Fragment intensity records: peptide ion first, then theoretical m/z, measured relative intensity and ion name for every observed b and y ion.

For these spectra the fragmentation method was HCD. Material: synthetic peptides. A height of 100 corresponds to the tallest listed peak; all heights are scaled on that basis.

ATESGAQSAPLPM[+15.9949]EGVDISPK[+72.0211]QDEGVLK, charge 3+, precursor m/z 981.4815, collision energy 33
#1 147.113 = 20 (y1)
#2 260.197 = 20 (y2)
#3 302.135 = 4 (b3)
#4 359.265 = 3 (y3)
#5 416.287 = 17 (y4)
#6 494.769 = 5 (y8++)
#7 517.225 = 8 (b6)
#8 543.295 = 43 (y9++)
#9 545.329 = 23 (y5)
#10 586.812 = 17 (y10++)
#11 660.356 = 22 (y6)
#12 732.316 = 6 (b8)
#13 788.415 = 13 (y7)
#14 803.353 = 15 (b9)
#15 965.477 = 29 (y17++)
#16 988.531 = 11 (y8)
#17 1013.490 = 18 (b11)
#18 1085.584 = 100 (y9)
#19 1172.616 = 92 (y10)
#20 1285.700 = 29 (y11)
#21 1400.727 = 36 (y12)
#22 1556.817 = 8 (y14)

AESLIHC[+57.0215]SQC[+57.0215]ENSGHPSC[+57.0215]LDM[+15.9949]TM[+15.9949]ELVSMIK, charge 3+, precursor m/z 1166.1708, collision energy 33
#1 147.113 = 100 (y1)
#2 201.087 = 35 (b2)
#3 401.203 = 76 (b4)
#4 514.287 = 75 (b5)

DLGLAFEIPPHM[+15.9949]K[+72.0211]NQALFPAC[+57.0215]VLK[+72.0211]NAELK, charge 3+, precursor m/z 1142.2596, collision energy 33
#1 147.113 = 16 (y1)
#2 229.118 = 45 (b2)
#3 260.197 = 21 (y2)
#4 286.140 = 100 (b3)
#5 399.224 = 38 (b4)
#6 460.277 = 15 (y4)
#7 470.261 = 27 (b5)
#8 574.320 = 35 (y5)
#9 617.329 = 14 (b6)
#10 746.372 = 24 (b7)
#11 774.436 = 32 (y6)
#12 887.520 = 29 (y7)
#13 986.588 = 15 (y8)

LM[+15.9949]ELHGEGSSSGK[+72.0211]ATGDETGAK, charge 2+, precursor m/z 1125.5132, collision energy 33
#1 261.127 = 62 (b2)
#2 275.171 = 86 (y3)
#3 376.219 = 100 (y4)
#4 390.169 = 99 (b3)
#5 505.262 = 69 (y5)
#6 640.312 = 52 (b5)
#7 778.358 = 56 (y8)
#8 849.395 = 80 (y9)
#9 1106.532 = 43 (y11)
#10 1280.596 = 48 (y13)

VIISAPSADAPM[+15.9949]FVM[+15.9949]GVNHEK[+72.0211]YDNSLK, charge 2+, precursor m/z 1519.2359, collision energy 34
#1 147.113 = 8 (y1)
#2 213.160 = 100 (b2)
#3 326.244 = 12 (b3)
#4 413.276 = 23 (b4)
#5 461.272 = 30 (y4)
#6 576.299 = 21 (y5)
#7 739.362 = 20 (y6)
#8 939.478 = 19 (y7)
#9 1068.521 = 21 (y8)
#10 1205.580 = 20 (y9)
#11 1319.623 = 17 (y10)
#12 1418.691 = 11 (y11)
#13 1475.713 = 17 (y12)

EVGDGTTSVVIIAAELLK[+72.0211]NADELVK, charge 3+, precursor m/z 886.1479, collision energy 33
#1 147.113 = 77 (y1)
#2 229.118 = 75 (b2)
#3 246.181 = 22 (y2)
#4 286.140 = 27 (b3)
#5 302.171 = 8 (y5++)
#6 359.265 = 15 (y3)
#7 401.167 = 100 (b4)
#8 488.308 = 24 (y4)
#9 551.311 = 8 (y9++)
#10 603.335 = 42 (y5)
#11 674.372 = 24 (y6)
#12 747.316 = 7 (b8)
#13 788.415 = 85 (y7)
#14 846.384 = 22 (b9)
#15 945.452 = 41 (b10)
#16 988.531 = 87 (y8)
#17 1058.536 = 42 (b11)
#18 1101.615 = 58 (y9)
#19 1171.620 = 8 (b12)
#20 1214.699 = 23 (y10)
#21 1242.658 = 10 (b13)
#22 1255.665 = 67 (b24++)
#23 1343.742 = 8 (y11)
#24 1414.779 = 22 (y12)
#25 1485.816 = 13 (y13)
#26 1598.900 = 10 (y14)

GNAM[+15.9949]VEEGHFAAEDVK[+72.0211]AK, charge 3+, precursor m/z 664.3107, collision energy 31
#1 147.113 = 100 (y1)
#2 172.072 = 88 (b2)
#3 218.150 = 42 (y2)
#4 243.109 = 30 (b3)
#5 390.144 = 6 (b4)
#6 418.266 = 21 (y3)
#7 452.243 = 13 (y8++)
#8 471.193 = 3 (b9++)
#9 517.334 = 15 (y4)
#10 580.245 = 4 (b11++)
#11 622.817 = 4 (y11++)
#12 687.338 = 30 (y12++)
#13 751.860 = 58 (y13++)
#14 761.404 = 21 (y6)
#15 801.394 = 32 (y14++)
#16 832.441 = 39 (y7)
#17 874.912 = 51 (y15++)
#18 903.478 = 32 (y8)
#19 910.430 = 16 (y16++)
#20 1050.547 = 32 (y9)
#21 1373.670 = 5 (y12)

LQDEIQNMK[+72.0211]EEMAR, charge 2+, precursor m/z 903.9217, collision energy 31
#1 175.119 = 65 (y1)
#2 242.150 = 81 (b2)
#3 246.156 = 28 (y2)
#4 357.177 = 59 (b3)
#5 377.197 = 59 (y3)
#6 486.219 = 95 (b4)
#7 506.239 = 25 (y4)
#8 540.744 = 2 (y8++)
#9 599.304 = 29 (b5)
#10 635.282 = 32 (y5)
#11 651.306 = 2 (b10++)
#12 727.362 = 3 (b6)
#13 835.398 = 49 (y6)
#14 966.438 = 36 (y7)
#15 1080.481 = 79 (y8)
#16 1208.540 = 100 (y9)
#17 1321.624 = 12 (y10)
#18 1450.667 = 23 (y11)
#19 1565.693 = 34 (y12)
#20 1693.752 = 3 (y13)

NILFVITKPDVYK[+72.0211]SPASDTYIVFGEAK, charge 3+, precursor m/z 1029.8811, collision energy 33
#1 147.113 = 10 (y1)
#2 218.150 = 22 (y2)
#3 228.134 = 100 (b2)
#4 341.218 = 90 (b3)
#5 347.193 = 5 (y3)
#6 404.214 = 31 (y4)
#7 488.287 = 39 (b4)
#8 551.282 = 54 (y5)
#9 571.334 = 2 (b10++)
#10 587.355 = 34 (b5)
#11 650.351 = 44 (y6)
#12 699.351 = 23 (y13++)
#13 700.439 = 13 (b6)
#14 742.867 = 3 (y14++)
#15 763.435 = 18 (y7)
#16 801.487 = 6 (b7)
#17 926.498 = 19 (y8)
#18 929.582 = 3 (b8)
#19 1027.546 = 25 (y9)
#20 1080.031 = 6 (y19++)
#21 1141.662 = 4 (b10)
#22 1142.573 = 18 (y10)
#23 1144.078 = 8 (y20++)
#24 1194.602 = 5 (y21++)
#25 1229.605 = 40 (y11)
#26 1240.730 = 7 (b11)
#27 1251.144 = 7 (y22++)
#28 1300.642 = 26 (y12)
#29 1374.213 = 4 (y24++)
#30 1397.695 = 86 (y13)
#31 1403.793 = 7 (b12)
#32 1430.755 = 2 (y25++)
#33 1484.727 = 48 (y14)
#34 1603.909 = 4 (b13)
#35 1684.843 = 6 (y15)
#36 1690.941 = 5 (b14)
#37 1847.906 = 5 (y16)

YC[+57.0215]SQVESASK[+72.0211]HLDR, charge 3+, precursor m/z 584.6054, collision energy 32
#1 175.119 = 98 (y1)
#2 270.648 = 16 (y4++)
#3 290.146 = 34 (y2)
#4 370.706 = 7 (y5++)
#5 403.230 = 44 (y3)
#6 414.222 = 21 (y6++)
#7 449.741 = 17 (y7++)
#8 493.257 = 55 (y8++)
#9 540.289 = 79 (y4)
#10 557.778 = 76 (y9++)
#11 607.312 = 87 (y10++)
#12 671.341 = 29 (y11++)
#13 714.857 = 95 (y12++)
#14 740.405 = 32 (y5)
#15 789.349 = 6 (b13++)
#16 794.873 = 1 (y13++)
#17 827.437 = 67 (y6)
#18 898.474 = 50 (y7)
#19 985.506 = 100 (y8)
#20 1114.549 = 95 (y9)
#21 1213.617 = 59 (y10)

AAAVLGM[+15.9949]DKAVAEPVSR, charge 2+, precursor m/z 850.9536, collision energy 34
#1 143.081 = 17 (b2)
#2 175.119 = 21 (y1)
#3 214.119 = 4 (b3)
#4 313.187 = 100 (b4)
#5 426.271 = 15 (b5)
#6 815.435 = 2 (y16++)
#7 873.450 = 40 (b9)
#8 1275.636 = 92 (y12)
#9 1388.720 = 9 (y13)
#10 1558.826 = 3 (y15)